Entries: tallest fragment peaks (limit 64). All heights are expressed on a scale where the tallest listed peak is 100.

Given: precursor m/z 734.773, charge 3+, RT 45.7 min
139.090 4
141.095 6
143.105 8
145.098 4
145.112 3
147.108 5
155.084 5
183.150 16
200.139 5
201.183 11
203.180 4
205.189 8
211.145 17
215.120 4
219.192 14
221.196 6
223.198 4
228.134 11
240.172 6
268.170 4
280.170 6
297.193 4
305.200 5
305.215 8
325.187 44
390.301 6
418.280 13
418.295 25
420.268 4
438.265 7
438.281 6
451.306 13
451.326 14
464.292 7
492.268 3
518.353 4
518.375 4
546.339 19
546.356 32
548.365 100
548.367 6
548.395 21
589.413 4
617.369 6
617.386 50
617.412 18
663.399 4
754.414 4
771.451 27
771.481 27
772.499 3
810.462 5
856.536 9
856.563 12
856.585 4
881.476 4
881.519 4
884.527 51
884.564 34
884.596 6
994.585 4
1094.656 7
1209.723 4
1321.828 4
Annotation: {"y1": 451.326, "y2": 548.367, "y3": 663.399, "y4": 810.462, "y5": 881.519, "y6": 994.585, "b1": 418.295, "b2": 546.356, "b3": 617.386, "b5": 771.481, "b6": 884.564, "b10": 1321.828, "a1": 390.301, "a2": 518.353, "a6": 856.563, "internal-PLN": 325.187, "whole tag": 305.215}
Top candidate: [iTRAQ8plex]-LQAPGIPLNLAFDPK[iTRAQ8plex]
Estimated probability: 0.99
Modified residues: an iTRAQ 8-plex tag on the N-terminus and an iTRAQ 8-plex tag on K15
Theoretical neutral mass: 2201.3033 Da
Intensity explained: 36%
Protein match: Endoglin (ENG, A0ABI8ALR9)
Location: 333-347
Taxon: Felis catus
Observed mass: 2201.297 Da
Stretches of unproven order: P4-G5, P7-N9

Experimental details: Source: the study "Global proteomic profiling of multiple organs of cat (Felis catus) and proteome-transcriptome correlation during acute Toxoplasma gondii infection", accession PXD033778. The origin of the sample is Felis catus. Protease used: trypsin. Tandem mass spectra were obtained on TripleTOF 5600.